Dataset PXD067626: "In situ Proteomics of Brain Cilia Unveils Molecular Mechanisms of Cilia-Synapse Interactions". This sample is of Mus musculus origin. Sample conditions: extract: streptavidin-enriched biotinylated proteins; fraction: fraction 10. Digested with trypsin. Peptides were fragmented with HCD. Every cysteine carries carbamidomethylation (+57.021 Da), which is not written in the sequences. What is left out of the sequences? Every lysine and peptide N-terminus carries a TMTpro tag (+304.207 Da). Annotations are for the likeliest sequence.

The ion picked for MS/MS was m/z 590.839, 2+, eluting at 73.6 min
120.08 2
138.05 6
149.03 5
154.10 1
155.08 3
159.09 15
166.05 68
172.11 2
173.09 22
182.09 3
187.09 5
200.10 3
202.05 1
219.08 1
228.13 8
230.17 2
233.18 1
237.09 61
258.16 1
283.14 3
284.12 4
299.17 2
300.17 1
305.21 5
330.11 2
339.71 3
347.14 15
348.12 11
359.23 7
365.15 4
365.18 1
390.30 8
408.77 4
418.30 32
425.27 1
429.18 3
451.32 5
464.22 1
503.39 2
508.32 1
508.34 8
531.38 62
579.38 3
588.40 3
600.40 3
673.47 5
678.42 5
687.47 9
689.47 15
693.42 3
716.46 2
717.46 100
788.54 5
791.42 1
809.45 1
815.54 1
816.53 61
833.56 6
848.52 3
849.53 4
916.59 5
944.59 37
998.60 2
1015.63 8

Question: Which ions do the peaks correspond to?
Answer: imm W at 159.09; y1 at 166.05; internal-QA-CO at 172.11; y2-CH4SO at 173.09; internal-QA at 200.10; y2-H2O at 219.08; internal-VQ at 228.13; y2 at 237.09; internal-VQA at 299.17; internal-LW at 300.17; cleaved tag at 305.21; y3-H2O at 347.14; y3-NH3 at 348.12; y3 at 365.15; a1 at 390.30; b1 at 418.30; y4 at 464.22; a2 at 503.39; b2 at 531.38; a3 at 689.47; b3 at 717.46; a4 at 788.54; b4 at 816.53; a5 at 916.59; b5 at 944.59; b6-NH3 at 998.60; b6 at 1015.63

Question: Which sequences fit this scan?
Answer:
1) ILWVQAM[Oxidation], confident, 99%